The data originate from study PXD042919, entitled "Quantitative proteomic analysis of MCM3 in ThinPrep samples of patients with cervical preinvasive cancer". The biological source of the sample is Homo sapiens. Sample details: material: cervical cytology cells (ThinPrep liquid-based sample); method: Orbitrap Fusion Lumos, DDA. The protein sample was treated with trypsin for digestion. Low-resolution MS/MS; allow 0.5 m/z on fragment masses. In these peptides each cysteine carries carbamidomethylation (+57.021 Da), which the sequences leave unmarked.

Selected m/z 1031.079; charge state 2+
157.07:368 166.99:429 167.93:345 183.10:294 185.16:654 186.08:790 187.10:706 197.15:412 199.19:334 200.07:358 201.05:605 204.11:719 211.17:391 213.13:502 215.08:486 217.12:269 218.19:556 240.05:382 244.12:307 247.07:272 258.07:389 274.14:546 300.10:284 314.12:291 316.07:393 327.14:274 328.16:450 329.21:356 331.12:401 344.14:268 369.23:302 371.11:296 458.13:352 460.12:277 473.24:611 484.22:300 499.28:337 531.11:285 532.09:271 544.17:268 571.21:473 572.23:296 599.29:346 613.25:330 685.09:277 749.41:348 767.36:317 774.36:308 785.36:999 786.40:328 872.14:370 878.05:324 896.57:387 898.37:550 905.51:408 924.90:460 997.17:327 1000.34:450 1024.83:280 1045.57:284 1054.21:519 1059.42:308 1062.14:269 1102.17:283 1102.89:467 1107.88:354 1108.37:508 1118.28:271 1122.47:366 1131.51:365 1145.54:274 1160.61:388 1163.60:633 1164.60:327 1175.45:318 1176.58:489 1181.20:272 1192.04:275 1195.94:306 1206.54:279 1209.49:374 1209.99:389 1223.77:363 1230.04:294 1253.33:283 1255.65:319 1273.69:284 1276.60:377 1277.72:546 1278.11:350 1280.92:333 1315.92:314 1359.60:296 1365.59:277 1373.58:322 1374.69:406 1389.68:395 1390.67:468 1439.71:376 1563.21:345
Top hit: VLDSEKLLYVLEADAAIAK (99%)
Modifications: none
Molecular formula: C94H157N21O30
Intensity explained: 25%
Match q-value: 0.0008
Protein: Periplakin (PPL, O60437)
Protein positions: 75-93
Order taken from the database: V1-L2, S4-E5, Y9-V10, E12-D14, A18-K19
Matched peaks: y(2) +AK 218.19, y(3) +I 331.12, y(5) +AA 473.24, y(11) 1163.60, y(12) +L 1276.60, y(13) +L 1389.68, b(2) +VL 213.13, b(3) +D 328.16, b(5) +SE 544.17, b(7) +KL 785.36, b(8) +L 898.37, b(10) +YV 1160.61, b(11) +L 1273.69, y(2)-H2O 200.07, y(3)-NH3 314.12, y(11)-H2O 1145.54, b(7)-H2O 767.36, b(11)-H2O 1255.65, a(2) 185.16, a(3) 300.10, b(7) isotope 786.40, y(11) isotope 1164.60